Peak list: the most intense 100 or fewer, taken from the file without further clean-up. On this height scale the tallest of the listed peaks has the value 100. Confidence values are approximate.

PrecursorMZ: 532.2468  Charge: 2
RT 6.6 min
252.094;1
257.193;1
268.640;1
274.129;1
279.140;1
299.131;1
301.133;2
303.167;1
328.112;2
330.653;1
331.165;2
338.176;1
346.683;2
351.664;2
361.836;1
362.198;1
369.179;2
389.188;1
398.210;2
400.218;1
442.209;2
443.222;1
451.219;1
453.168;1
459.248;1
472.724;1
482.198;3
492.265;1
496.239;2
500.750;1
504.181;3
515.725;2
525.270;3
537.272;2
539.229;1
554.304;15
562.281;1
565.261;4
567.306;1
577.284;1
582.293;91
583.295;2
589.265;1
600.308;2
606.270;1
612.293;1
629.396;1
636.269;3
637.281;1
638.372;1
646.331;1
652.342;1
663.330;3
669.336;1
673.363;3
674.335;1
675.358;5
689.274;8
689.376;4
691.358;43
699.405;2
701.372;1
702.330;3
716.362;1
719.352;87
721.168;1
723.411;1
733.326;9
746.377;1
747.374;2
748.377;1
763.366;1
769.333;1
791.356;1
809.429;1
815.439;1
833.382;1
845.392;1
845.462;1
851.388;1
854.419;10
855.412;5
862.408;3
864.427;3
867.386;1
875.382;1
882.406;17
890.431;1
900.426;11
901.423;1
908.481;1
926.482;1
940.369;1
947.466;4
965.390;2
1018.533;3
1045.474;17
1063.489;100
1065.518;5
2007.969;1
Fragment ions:
303.167: a3
331.165: b3
351.664: b7-NH3^2
369.179: internal SSPP
389.188: internal PPGH
482.198: y3
525.270: b5
539.229: y4
554.304: a6
565.261: b6-NH3
582.293: b6
583.295: b6 iso1
636.269: y5
637.281: y5 iso1
691.358: a7
702.330: b7-NH3
719.352: b7
733.326: y6
854.419: a8
855.412: a8 iso1
882.406: b8
1063.489: prec
Top hit: RSSPPGHYY
Assignment confidence: 0.99
PTMs: none
Precursor error: -8.7 ppm
Intensity explained: 74%
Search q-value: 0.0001
Species: Homo sapiens
Measured neutral mass: 1062.479 Da
Order not fixed by the main ion series: R1-S3

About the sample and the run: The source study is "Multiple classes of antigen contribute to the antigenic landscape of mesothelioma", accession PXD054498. Taxon: Homo sapiens. Digestion: none; peptides measured without protease treatment. Instrument for these spectra: Bruker Daltonics timsTOF series.